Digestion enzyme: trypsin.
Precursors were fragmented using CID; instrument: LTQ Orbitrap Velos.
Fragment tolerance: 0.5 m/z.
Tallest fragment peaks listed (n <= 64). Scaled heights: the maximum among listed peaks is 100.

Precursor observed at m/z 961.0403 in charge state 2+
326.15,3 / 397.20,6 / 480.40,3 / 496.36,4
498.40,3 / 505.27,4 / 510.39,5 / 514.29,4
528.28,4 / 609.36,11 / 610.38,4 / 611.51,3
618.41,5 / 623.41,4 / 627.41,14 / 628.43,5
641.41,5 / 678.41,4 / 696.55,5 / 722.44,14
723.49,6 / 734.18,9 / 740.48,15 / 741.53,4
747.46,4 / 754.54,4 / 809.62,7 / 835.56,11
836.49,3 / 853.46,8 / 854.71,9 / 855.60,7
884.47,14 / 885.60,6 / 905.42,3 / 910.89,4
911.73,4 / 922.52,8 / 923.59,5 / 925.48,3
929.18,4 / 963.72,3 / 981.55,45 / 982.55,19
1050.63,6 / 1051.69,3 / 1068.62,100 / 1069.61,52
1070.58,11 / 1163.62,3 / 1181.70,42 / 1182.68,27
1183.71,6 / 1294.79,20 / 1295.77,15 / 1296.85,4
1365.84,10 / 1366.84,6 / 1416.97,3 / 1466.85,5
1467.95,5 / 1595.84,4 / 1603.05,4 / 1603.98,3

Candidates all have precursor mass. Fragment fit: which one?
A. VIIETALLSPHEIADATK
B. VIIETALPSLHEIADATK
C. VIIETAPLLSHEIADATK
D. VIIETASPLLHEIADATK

A fits best. Count of matched b and y ions: 20 for A, 17 for B, 15 for C and 15 for D.

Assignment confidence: 0.99
Explained peaks:
505.27 y5
618.41 y6
747.46 y7
884.47 y8
981.55 y9
1068.62 y10
1181.70 y11
1294.79 y12
1365.84 y13
1466.85 y14
734.18 y14++
1595.84 y15
326.15 b3
627.41 b6
740.48 b7
853.46 b8
1416.97 b13
1603.05 b15
1050.63 y10-H2O
1163.62 y11-H2O
609.36 b6-H2O
722.44 b7-H2O
835.56 b8-H2O
922.52 b9-H2O
628.43 b6 iso1
741.53 b7 iso1
836.49 b8-H2O iso1
885.60 y8 iso1
923.59 b9-H2O iso1
982.55 y9 iso1
1051.69 y10-H2O iso1
1069.61 y10 iso1
1182.68 y11 iso1
1295.77 y12 iso1
1366.84 y13 iso1
1467.95 y14 iso1
1603.98 b15 iso1